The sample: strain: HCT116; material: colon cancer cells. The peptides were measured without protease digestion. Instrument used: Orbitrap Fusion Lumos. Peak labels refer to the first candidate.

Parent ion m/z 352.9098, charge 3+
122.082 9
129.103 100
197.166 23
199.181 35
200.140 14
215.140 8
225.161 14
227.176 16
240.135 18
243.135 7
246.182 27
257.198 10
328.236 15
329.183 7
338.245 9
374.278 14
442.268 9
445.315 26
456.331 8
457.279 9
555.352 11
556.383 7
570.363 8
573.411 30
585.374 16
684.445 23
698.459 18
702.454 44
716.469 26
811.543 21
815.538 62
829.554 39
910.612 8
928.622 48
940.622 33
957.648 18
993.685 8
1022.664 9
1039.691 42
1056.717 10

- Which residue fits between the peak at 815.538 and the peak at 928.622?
  Delta = 113.084; match: leucine or isoleucine (L/I) (residue mass 113.084).

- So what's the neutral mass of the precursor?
  1055.708 Da, from (m/z − 1.00728) × 3.

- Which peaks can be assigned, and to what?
  * 246.18 = y2 +KV
* 374.28 = y3 +K
* 445.32 = y4 +A
* 573.41 = y5 +K
* 702.45 = y6 +E
* 815.54 = y7 +L
* 928.62 = y8 +L
* 811.54 = b7
* 556.38 = y5-NH3
* 684.45 = y6-H2O
* 910.61 = y8-H2O
* 225.16 = b2-NH3
* 338.25 = b3-NH3
* 1056.72 = precursor
* 328.24 = internal KAK
* 329.18 = internal EKA
* 442.27 = internal LEKA
* 456.33 = internal KAKK
* 457.28 = internal EKAK

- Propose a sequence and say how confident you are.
  KLLEKAKKV
Conf.: very high, 99%

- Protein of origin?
  Dimethyladenosine transferase (DIMT1, Q9UNQ2), residues 73 to 81.

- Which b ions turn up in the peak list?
  b7.

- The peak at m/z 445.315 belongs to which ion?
  m/z 445.315 is due to y4, that is, the last 4 residues (AKKV), charge 1+.